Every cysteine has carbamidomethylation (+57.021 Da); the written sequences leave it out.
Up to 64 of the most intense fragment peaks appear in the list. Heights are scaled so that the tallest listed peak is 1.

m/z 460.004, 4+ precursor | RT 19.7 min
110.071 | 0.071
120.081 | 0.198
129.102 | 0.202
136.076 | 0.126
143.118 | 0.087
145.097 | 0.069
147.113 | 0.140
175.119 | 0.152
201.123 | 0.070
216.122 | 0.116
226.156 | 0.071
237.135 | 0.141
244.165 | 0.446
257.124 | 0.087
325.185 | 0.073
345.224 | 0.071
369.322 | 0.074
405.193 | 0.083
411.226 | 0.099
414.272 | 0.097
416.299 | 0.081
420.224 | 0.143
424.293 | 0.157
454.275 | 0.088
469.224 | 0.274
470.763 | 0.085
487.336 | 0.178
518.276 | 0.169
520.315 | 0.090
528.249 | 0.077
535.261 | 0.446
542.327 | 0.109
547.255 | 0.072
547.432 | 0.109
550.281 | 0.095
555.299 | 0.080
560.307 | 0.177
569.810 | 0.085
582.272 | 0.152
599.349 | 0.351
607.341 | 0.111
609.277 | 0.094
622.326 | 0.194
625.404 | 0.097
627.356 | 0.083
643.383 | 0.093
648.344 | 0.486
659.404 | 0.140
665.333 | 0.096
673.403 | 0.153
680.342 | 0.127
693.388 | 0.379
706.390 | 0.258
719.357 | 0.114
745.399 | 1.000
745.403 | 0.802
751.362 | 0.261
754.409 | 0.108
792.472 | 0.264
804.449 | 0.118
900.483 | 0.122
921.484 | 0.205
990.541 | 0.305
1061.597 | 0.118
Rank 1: HVASGKPLAEFTGGAAVPK, strong, 90%
Mods: none; Calculated monoisotopic mass: 1835.9894 Da; Explained intensity: 30%; Backbone bonds with an ion: 8 of 18; Protein match: Glutamate dehydrogenase (CHLRE_05g232150v5, A0A2K3DS23); Precursor neutral mass: 1835.987 Da; Residues the ladder does not order: H1-V2, A3-G5, K6-E10, F11-T12, G14-A15, A16-V17
Peaks accounted for: {"147.113": "y1+", "244.165": "y2+", "414.272": "y4+", "542.327": "y6+", "599.349": "y7+", "693.388": "y14++", "237.135": "b2+", "990.541": "b10+", "648.344": "b13++", "129.102": "y1-H2O+", "226.156": "y2-H2O+", "560.307": "b11-H2O++", "257.124": "internal GGAA", "411.226": "internal PLAE", "110.071": "immonium H", "120.081": "immonium F"}

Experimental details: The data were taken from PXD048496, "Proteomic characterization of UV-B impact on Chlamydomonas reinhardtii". Taxon: Chlamydomonas reinhardtii. The peptides come from proteins digested with trypsin. The measurements were made on Q Exactive HF.